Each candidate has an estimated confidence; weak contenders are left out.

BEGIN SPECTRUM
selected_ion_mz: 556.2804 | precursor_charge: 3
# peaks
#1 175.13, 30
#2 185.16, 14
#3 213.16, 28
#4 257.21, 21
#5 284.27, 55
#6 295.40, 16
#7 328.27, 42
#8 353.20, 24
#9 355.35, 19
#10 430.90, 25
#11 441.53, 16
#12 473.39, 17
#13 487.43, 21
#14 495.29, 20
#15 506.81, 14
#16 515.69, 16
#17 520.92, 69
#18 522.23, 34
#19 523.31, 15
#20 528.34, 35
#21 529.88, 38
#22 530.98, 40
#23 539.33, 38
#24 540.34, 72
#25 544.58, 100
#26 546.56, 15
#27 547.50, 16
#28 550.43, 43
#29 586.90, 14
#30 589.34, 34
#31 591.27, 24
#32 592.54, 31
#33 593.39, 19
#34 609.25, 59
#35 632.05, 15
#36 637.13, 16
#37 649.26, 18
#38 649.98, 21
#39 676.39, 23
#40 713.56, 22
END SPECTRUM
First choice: AIHFFIESINTSC[+57.0215]K
Reliability: very likely, 90%
Competing matches: nothing close
Modified residues: carbamidomethylation on C13
Molecular formula: C75H115N19O22S
Precursor mass error: +0.5 ppm
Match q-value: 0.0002
Interpreted peaks:
m/z 495.29: y4
m/z 609.25: y5
m/z 185.16: b2
m/z 473.39: b8++
m/z 529.88: b9++
m/z 586.90: b10++
m/z 550.43: p-H2O+++

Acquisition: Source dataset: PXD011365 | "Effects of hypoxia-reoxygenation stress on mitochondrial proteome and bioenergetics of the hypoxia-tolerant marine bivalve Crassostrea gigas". The sample comes from Magallana gigas. Experimental condition: material: gill mitochondria; extract: phosphoprotein-enriched mitochondrial proteins. Proteins were subjected to digestion with trypsin. Fragment m/z values are accurate only to about 0.5.